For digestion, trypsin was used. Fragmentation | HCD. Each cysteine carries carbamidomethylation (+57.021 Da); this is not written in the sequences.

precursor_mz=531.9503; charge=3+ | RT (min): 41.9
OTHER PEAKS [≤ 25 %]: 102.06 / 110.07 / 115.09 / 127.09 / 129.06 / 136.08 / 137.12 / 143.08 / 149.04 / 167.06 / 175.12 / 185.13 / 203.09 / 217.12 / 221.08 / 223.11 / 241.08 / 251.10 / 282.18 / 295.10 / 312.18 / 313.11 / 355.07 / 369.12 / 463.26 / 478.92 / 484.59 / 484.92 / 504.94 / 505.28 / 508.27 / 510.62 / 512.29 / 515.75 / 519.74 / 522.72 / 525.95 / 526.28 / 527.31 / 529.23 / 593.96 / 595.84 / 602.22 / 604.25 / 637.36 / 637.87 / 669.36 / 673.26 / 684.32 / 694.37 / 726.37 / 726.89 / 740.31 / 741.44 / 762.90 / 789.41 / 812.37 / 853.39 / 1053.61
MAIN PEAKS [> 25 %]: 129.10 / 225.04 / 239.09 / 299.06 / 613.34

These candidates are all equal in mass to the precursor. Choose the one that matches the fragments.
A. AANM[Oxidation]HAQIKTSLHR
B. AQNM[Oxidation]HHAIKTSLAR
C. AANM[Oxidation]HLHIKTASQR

A = AANM[Oxidation]HAQIKTSLHR. Totals of matched b and y ions: 13 for A, 1 for B and 7 for C.

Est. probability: 0.99
Fragment annotation:
immonium H: 110.07
a2+: 115.09
b2+: 143.08
y1+: 175.12
y2+: 312.18
y12+++: 484.59
y12+++ 13C: 484.92
y13+++: 508.27
precursor-CH4SO+++: 510.62
y4+: 512.29
precursor-H2O+++: 525.95
precursor-NH3+++: 526.28
y9++: 527.31
y10++: 595.84
y5+: 613.34
y11-CH4SO++: 637.36
y11++: 669.36
y12++: 726.37
b7+: 740.31
y6+: 741.44
b8+: 853.39
y9+: 1053.61